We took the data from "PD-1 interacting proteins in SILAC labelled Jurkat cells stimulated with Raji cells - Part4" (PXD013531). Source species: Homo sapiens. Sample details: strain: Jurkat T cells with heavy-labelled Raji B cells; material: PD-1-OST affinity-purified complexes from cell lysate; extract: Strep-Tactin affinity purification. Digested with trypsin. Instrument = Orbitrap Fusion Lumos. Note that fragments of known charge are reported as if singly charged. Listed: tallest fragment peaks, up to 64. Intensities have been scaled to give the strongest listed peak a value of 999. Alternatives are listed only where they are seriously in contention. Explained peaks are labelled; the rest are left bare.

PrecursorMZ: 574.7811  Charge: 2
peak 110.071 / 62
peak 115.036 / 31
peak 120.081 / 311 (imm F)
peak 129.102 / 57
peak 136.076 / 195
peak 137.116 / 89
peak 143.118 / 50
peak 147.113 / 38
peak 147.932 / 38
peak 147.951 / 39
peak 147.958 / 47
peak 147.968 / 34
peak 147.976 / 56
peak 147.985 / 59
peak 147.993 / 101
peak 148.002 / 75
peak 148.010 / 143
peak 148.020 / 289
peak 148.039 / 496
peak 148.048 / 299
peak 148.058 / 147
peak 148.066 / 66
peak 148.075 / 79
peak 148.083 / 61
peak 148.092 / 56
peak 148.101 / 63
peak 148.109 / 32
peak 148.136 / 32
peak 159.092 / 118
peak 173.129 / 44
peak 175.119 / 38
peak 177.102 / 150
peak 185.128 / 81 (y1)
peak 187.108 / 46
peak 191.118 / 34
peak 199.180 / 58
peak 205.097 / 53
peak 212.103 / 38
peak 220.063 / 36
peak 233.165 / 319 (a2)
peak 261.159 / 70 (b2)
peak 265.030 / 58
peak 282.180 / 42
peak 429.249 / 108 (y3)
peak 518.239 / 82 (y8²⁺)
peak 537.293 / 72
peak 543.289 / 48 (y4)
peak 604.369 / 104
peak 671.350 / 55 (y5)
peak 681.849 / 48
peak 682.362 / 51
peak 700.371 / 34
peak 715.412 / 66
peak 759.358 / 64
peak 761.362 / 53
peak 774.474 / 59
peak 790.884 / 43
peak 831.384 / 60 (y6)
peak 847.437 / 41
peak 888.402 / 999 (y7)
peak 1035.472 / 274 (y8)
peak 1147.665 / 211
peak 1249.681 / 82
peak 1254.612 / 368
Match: IFGC[+57.0215]QNPFR[+10.0083]
Probability correct: 0.99
Next best: none found
Mods: carbamidomethylation on C4 and a heavy SILAC label on R9
Elemental formula: C45[13C]6H75N11[15N]4O13S
Intensity explained: 34%
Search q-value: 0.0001